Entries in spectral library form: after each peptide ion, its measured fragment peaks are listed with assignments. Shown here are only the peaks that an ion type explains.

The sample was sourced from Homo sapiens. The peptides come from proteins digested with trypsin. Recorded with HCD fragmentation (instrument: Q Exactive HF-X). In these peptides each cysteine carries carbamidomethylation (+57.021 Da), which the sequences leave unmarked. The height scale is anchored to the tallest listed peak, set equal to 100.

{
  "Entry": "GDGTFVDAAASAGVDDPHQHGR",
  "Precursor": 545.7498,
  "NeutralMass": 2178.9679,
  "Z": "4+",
  "peak_list": [[120.0809, 24.98, "imm F"], [129.1025, 15.06, "GV-CO internal"], [131.0818, 19.15, "GT-CO internal"], [141.0663, 5.06, "GT-H2O internal"], [143.0814, 6.10, "AA internal"], [145.0608, 7.74, "a(2)"], [157.0972, 7.31, "GV internal"], [159.0763, 18.69, "GT internal"], [173.0558, 15.45, "b(2)"], [187.0713, 5.94, "DA internal"], [215.1026, 4.96, "VD internal"], [216.0984, 5.64, "SAG internal"], [219.1494, 11.91, "FV-CO internal"], [232.1404, 18.55, "y(2)"], [235.1186, 12.10, "PH internal"], [247.1432, 5.43, "FV internal"], [258.1075, 6.82, "DAA internal"], [313.1135, 8.51, "b(4)-H2O"], [317.6619, 23.86, "y(5) 2+"], [331.1270, 5.52, "b(4)"], [357.6769, 7.17, "y(6)-NH3 2+"], [362.1707, 5.62, "FVD internal"], [366.1881, 100.00, "y(6) 2+"], [369.1999, 22.19, "y(3)"], [387.1529, 4.84, "GVDD internal"], [423.7035, 10.78, "y(7) 2+"], [460.1822, 5.03, "b(5)-H2O"], [481.2182, 16.77, "y(8) 2+"], [497.2588, 27.76, "y(4)"], [530.7503, 13.87, "y(9) 2+"], [550.2545, 4.80, "y(10)-H2O 2+"], [559.2602, 81.05, "y(10) 2+"], [594.7804, 31.96, "y(11) 2+"], [634.3109, 10.42, "y(5)"], [638.2937, 33.94, "y(12) 2+"], [673.8085, 11.65, "y(13) 2+"], [709.3331, 6.87, "y(14) 2+"], [731.3702, 58.15, "y(6)"], [745.3156, 11.67, "b(8)-H2O"], [793.3502, 4.14, "y(16)-H2O 2+"], [802.3575, 5.69, "y(16) 2+"], [816.3499, 11.13, "b(9)-H2O"], [834.3679, 5.44, "b(9)"], [846.3939, 9.25, "y(7)"], [961.4145, 13.85, "y(8)"], [1117.5172, 6.04, "y(10)"]]
}
Posterior probability: 99%